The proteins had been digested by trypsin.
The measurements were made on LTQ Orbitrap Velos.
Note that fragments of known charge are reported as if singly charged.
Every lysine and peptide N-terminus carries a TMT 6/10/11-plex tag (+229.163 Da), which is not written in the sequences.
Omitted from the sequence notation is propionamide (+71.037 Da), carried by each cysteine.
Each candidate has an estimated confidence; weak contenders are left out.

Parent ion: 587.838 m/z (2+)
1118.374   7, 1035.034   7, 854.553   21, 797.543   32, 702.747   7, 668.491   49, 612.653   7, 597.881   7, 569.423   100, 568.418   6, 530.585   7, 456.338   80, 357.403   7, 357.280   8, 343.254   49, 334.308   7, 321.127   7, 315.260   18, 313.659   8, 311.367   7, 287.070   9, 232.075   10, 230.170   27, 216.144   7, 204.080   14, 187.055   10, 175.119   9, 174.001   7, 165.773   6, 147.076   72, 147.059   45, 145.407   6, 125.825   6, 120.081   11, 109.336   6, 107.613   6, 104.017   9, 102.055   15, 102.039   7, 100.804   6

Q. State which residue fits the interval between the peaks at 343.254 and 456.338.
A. The distance between the peaks is 113.084, which fits the residue mass of leucine or isoleucine (L/I), 113.084.

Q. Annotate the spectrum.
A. 147.076 y1 +Q, 343.254 b1 +L, 456.338 b2 +I, 569.423 b3 +I, 668.491 b4 +V, 854.553 b6 +EG, 315.260 a1, 204.080 internal GC-CO, 232.075 internal GC, 102.055 imm. E, 230.170 cleaved tag

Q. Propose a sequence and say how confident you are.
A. LIIVEGCQ
Confidence: 99%
Also possible: none in contention

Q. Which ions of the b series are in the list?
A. b1, b2, b3, b4 and b6.

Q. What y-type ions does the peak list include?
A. y1.